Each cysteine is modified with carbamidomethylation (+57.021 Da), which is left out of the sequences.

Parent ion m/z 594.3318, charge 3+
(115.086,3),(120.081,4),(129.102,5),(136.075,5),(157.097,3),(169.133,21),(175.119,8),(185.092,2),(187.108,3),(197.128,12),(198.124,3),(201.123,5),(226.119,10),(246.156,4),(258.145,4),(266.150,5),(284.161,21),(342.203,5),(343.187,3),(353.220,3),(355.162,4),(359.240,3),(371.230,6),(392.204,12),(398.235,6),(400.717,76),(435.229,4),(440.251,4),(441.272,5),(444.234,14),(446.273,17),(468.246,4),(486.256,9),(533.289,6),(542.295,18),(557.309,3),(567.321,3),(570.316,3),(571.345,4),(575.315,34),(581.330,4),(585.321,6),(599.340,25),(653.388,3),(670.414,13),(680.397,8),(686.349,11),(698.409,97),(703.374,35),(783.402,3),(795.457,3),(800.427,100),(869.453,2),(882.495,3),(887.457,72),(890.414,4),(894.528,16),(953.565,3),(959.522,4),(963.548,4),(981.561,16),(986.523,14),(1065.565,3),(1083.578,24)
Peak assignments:
int(SP-CO)	157.097
int(VP-CO)	169.133
y1	175.119
int(SP)	185.092
int(VS)	187.108
int(VP)	197.128
int(PQ-CO)	198.124
int(SL)	201.123
int(PQ)	226.119
y2	246.156
b2	258.145
int(PVS-H2O)	266.150
int(PVS)	284.161
int(LDL)	342.203
y6-H2O(2+)	343.187
b3-H2O	353.220
int(PQE)	355.162
y3	359.240
b3	371.230
y7-NH3(2+)	392.204
b7(2+)	398.235
y7(2+)	400.717
y8-H2O(2+)	435.229
int(LDLV)	441.272
y8(2+)	444.234
y4	446.273
b4-H2O	468.246
b4	486.256
y10-H2O(2+)	533.289
y10(2+)	542.295
y5-H2O	557.309
a5	571.345
y5	575.315
b5-H2O	581.330
b5	599.340
a6	670.414
b6-H2O	680.397
y6-NH3	686.349
b6	698.409
y6	703.374
y7-NH3	783.402
b7	795.457
y7	800.427
y8-H2O	869.453
y8	887.457
b8	894.528
a9	953.565
b9-H2O	963.548
b9	981.561
y9	986.523
y10-H2O	1065.565
y10	1083.578
Candidate peptides:
1. KELDLVPVSPQESLAR (prob. 0.99)
Molecular formula: C78H133N21O26
Mass error: +0.3 ppm
Share of listed intensity explained: 95%
Cleavages seen: 14 of 15
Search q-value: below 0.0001
Source protein: Ferritin (KIW84_021039, A0A9D4Y7B2)
Residues: 102-117
Protein's organism: Pisum sativum
Measured neutral mass: 1779.974 Da
Order not shown by the fragments: K1-E2

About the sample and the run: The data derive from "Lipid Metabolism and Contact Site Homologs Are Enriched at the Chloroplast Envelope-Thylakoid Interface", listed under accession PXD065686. Sample from Lathyrus oleraceus. Digestion: trypsin. Instrument for these spectra: Orbitrap Eclipse.